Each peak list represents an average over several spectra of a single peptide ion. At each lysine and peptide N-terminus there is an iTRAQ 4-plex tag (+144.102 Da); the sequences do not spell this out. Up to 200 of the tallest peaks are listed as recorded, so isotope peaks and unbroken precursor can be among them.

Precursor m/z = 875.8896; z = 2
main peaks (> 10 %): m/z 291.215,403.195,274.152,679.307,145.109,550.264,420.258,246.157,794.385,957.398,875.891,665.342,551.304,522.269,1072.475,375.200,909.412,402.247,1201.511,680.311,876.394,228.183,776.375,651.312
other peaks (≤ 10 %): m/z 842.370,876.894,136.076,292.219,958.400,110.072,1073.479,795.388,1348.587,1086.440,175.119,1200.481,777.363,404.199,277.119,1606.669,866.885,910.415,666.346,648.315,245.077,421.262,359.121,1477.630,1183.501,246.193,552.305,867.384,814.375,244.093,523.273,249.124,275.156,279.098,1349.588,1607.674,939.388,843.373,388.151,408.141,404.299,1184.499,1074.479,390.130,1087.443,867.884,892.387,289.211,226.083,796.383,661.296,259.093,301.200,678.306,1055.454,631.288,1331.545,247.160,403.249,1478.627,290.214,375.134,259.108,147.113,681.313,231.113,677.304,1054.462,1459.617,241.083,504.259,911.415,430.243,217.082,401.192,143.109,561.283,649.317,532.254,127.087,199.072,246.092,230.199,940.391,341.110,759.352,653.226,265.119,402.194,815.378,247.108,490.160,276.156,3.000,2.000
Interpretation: EEFEYDENMEK
Estimated probability: 0.99
Runners-up: n/a
Modified residues: only the fixed ones
Formula: C70[13C]6H111N15[15N]2O28S
Intensity explained: 90%
Bonds covered: 10 of 10
Assignments:
imm(Y)	136.076
cleaved tag	145.109
DE-CO internal	217.082
EN-H2O internal	226.083
EN internal	244.093
DE internal	245.077
NM internal	246.092
a1	246.157
a1 iso1	247.160
EF-CO internal	249.124
EF-H2O internal	259.108
b1	274.152
b1 iso1	275.156
b1 iso2	276.156
EF internal	277.119
YD internal	279.098
y1	291.215
y1 iso1	292.219
DEN-H2O internal	341.110
DEN internal	359.121
ENM internal	375.134
a2	375.200
EYD-H2O internal	390.130
y2-H2O	402.247
b2	403.195
y2-H2O iso1	403.249
b2 iso1	404.199
EYD internal	408.141
y2	420.258
y2 iso1	421.262
DENM internal	490.160
a3	522.269
a3 iso1	523.273
b3-H2O	532.254
b3	550.264
y3	551.304
y3 iso1	552.305
y4-NH3	648.315
y4-NH3 iso1	649.317
a4	651.312
b4-H2O	661.296
y4	665.342
y4 iso1	666.346
b4	679.307
b4 iso1	680.311
b4 iso2	681.313
y5-H2O	776.375
y5-NH3	777.363
y5	794.385
y5 iso1	795.388
y5 iso2	796.383
a5	814.375
a5 iso1	815.378
b5	842.370
b5 iso1	843.373
p-H2O^2	866.885
p-H2O^2 iso1	867.384
p-H2O^2 iso2	867.884
p^2	875.891
p^2 iso1	876.394
p^2 iso2	876.894
y6-NH3	892.387
y6	909.412
y6 iso1	910.415
y6 iso2	911.415
b6-H2O	939.388
b6-H2O iso1	940.391
b6	957.398
b6 iso1	958.400
y7-H2O	1054.462
y7-NH3	1055.454
y7	1072.475
y7 iso1	1073.479
y7 iso2	1074.479
b7	1086.440
b7 iso1	1087.443
b8	1200.481
y8	1201.511
y9	1348.587
y9 iso1	1349.588
y10-H2O	1459.617
y10	1477.630
y10 iso1	1478.627

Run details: The sample analysed here came from Plasmodium falciparum. Ions fragmented via HCD.